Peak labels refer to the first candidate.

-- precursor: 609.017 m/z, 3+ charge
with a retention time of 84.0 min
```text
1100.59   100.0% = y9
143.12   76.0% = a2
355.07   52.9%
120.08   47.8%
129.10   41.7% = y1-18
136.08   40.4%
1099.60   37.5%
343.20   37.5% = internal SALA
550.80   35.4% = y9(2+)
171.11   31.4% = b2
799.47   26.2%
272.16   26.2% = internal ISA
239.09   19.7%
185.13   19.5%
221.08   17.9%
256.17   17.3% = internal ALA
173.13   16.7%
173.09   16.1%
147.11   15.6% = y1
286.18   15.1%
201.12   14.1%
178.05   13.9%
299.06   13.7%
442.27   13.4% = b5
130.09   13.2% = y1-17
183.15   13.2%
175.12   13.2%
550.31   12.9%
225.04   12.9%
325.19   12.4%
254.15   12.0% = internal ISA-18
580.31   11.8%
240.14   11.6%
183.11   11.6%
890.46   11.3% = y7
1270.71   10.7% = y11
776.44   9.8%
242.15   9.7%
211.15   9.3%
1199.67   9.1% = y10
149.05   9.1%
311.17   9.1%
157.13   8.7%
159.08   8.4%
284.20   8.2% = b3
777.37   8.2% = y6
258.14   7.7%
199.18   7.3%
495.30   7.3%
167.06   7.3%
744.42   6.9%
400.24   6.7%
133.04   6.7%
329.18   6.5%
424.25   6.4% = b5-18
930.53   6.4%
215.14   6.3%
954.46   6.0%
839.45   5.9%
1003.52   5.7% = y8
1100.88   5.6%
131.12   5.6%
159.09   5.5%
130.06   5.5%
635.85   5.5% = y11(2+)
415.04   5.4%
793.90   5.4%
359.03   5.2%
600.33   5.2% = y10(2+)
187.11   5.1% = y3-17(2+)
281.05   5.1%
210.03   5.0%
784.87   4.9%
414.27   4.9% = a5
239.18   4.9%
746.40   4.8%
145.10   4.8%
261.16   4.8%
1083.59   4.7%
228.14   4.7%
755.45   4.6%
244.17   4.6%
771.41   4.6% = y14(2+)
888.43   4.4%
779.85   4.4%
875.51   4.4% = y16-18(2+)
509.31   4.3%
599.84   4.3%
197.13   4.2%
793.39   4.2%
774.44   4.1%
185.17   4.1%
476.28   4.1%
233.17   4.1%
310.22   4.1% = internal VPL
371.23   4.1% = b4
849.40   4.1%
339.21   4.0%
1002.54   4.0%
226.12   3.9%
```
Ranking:
- GIISALAVPLLEEEKN(+0.98)K (0.75)
Neutral mass: 1824.029 Da

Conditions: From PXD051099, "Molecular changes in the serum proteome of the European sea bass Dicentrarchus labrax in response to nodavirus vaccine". Sample from Dicentrarchus labrax. Experimental condition: material: blood serum. Proteins were proteolysed with trypsin. Data were collected on Orbitrap Exploris 480.